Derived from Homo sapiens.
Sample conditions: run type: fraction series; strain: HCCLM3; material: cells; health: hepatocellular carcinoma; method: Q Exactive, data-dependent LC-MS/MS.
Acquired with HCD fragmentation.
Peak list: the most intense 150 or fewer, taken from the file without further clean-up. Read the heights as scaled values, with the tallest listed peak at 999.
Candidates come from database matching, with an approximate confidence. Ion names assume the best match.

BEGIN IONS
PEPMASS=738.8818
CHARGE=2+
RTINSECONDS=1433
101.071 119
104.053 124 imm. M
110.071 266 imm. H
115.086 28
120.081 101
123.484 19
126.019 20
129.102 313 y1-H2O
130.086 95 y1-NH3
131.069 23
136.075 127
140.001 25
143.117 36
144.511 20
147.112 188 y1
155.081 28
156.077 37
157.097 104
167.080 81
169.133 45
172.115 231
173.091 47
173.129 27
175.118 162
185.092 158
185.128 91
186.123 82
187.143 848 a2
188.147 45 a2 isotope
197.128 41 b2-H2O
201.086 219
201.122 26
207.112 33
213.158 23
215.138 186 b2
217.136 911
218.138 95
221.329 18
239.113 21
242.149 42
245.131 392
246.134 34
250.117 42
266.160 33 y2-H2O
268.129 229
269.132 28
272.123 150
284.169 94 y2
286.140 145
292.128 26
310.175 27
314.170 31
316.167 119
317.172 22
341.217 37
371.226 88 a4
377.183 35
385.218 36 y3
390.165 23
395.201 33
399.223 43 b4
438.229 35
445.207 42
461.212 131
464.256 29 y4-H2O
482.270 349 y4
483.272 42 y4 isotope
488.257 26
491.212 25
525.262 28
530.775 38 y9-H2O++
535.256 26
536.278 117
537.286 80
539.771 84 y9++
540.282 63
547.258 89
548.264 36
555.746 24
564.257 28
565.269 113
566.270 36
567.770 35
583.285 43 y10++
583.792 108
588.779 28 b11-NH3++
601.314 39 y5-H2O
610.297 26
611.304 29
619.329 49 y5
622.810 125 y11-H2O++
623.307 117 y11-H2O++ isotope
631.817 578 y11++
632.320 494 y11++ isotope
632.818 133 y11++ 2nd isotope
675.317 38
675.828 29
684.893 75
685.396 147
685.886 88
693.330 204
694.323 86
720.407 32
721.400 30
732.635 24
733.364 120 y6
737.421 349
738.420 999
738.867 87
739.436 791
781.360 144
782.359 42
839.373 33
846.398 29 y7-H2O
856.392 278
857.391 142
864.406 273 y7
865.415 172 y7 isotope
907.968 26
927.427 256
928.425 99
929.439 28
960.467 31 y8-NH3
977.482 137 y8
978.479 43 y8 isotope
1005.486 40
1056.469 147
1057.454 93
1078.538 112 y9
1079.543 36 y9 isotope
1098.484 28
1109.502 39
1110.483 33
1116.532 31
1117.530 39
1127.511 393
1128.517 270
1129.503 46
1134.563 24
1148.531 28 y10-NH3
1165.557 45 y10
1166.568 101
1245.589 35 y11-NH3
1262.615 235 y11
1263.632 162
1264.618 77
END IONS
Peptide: TLPSTIMNHPTHK
Confidence in the match: 99%
Other candidates: none found
Mods: none | Chemical formula: C64H105N19O19S | Calculated monoisotopic mass: 1475.7555 Da | Precursor error: -4.4 ppm | Share of listed intensity explained: 35% | Precursor neutral mass: 1475.749 Da